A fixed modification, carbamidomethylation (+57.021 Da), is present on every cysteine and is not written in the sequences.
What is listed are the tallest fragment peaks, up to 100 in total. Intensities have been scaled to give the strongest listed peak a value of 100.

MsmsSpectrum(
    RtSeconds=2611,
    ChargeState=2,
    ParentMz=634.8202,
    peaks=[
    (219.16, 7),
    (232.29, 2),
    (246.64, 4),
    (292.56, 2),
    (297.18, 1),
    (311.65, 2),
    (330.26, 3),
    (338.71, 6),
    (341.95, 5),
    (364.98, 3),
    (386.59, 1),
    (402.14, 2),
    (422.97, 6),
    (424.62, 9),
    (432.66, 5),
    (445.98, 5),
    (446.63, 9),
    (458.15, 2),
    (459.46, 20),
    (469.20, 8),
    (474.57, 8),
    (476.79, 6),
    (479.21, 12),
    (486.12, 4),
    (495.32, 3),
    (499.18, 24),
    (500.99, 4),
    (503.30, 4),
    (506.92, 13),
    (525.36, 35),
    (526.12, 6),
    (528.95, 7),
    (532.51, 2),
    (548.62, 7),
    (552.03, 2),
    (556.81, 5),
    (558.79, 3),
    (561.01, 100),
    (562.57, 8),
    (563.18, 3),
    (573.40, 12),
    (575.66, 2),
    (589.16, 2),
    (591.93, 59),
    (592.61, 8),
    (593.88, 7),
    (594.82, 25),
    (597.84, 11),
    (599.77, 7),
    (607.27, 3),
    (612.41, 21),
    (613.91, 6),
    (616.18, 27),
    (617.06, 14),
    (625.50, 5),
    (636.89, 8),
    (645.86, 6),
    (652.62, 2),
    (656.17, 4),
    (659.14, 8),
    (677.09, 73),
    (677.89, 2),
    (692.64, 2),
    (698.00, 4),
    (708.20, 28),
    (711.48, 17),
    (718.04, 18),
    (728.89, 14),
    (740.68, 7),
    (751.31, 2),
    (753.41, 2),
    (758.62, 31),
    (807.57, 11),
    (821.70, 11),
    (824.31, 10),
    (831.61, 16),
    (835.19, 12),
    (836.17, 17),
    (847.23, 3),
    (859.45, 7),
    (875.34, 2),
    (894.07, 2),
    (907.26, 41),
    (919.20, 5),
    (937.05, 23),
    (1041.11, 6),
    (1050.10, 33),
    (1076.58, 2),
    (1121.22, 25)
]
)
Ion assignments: 677.09: y6; 591.93: b5; 1050.10: b9; 1121.22: b10; 937.05: b8 or y8; 836.17: b7; 824.31: y7; 659.14: y6-H2O; 625.50: precursor-H2O++; 677.89: y6 13C
Interpretation: IM[+15.9949]ALM[+15.9949]PFTLAE
Match confidence: 95%
PTMs: oxidation on M2 and oxidation on M5 | Formula: C57H93N11O17S2 | Calculated mass: 1267.6192 Da | Bond coverage: 5 of 10 | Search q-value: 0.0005 | Source protein: Small ribosomal subunit protein bS18 (rpsR, A0A2T5III7) | Residues: 70-80 | Protein's organism: Trichococcus patagoniensis

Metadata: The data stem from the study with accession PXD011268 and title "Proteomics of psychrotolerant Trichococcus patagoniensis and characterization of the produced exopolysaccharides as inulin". In terms of species, the sample is from Trichococcus patagoniensis. Cells lysed by French press; 40 µg protein run briefly on SDS gel, Coomassie stained, reduced and carbamidomethylated, cut into 4 slices, in-gel trypsin digestion; nanoLC–LTQ-Orbitrap XL MS/MS. The protease used was trypsin. The method of fragmentation was CID. Fragment masses are of low resolution, good to about 0.5 m/z.